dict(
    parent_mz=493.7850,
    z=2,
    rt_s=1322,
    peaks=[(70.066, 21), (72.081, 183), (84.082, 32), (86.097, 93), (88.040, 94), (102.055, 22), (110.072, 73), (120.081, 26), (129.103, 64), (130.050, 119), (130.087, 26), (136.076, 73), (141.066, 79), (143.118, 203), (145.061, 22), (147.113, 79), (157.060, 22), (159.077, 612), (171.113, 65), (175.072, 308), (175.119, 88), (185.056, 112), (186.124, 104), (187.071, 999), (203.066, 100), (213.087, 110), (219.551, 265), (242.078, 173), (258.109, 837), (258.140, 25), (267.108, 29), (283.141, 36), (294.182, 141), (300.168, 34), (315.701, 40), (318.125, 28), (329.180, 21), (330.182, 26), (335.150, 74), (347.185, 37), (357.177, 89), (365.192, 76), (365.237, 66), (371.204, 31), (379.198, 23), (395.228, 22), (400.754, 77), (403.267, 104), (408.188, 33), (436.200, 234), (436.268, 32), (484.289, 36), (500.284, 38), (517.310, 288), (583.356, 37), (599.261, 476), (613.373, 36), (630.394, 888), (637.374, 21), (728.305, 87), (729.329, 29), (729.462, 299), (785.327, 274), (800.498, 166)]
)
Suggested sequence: DAAVLNK[+57.0215]AK 70%
Measured neutral mass: 985.555 Da
Identified fragments: {"Imm-V": 72.08, "Imm-K-17": 84.08, "Imm-L/I": 86.10, "a1": 88.04, "y1-18": 129.10, "y1-17": 130.09, "AV-28 internal": 143.12, "y1": 147.11, "a2": 159.08, "AV internal": 171.11, "b2": 187.07, "b3": 258.11, "NK[+57.0215] internal": 300.17, "y5^2": 315.70, "a4": 329.18, "b4": 357.18, "y6^2": 365.24, "NK[+57.0215]A internal": 371.20, "y7^2": 400.75, "y3": 403.27, "y8^2": 436.27, "LNK[+57.0215]A internal": 484.29, "y4-17": 500.28, "y4": 517.31, "y5-17": 613.37, "y5": 630.39, "y6": 729.46, "y7": 800.50}

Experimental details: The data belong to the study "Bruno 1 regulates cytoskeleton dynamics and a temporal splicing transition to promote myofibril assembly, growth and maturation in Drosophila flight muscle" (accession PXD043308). Taxon: Drosophila melanogaster. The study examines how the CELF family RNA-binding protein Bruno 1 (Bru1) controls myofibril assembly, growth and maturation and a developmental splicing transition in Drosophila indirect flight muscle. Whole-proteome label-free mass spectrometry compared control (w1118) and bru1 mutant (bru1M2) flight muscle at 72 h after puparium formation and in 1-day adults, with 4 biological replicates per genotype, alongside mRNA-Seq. Sample details: material: flight muscle. Digestion of the proteins employed trypsin. Instrument: Q Exactive HF, HCD.